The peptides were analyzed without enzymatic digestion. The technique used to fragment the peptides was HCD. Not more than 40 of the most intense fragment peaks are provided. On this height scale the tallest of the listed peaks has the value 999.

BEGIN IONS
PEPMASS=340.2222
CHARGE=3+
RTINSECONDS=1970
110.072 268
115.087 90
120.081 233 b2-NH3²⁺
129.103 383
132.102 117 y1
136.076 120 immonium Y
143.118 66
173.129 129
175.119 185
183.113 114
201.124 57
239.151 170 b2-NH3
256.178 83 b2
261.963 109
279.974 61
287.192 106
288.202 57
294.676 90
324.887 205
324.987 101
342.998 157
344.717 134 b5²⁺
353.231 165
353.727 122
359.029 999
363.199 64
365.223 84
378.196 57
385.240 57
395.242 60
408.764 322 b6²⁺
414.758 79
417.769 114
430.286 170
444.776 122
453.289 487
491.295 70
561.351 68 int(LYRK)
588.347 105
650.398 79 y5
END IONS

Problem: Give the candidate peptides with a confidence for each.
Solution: VRLYRKAL
Conf.: very strong

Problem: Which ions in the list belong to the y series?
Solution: y1 and y5.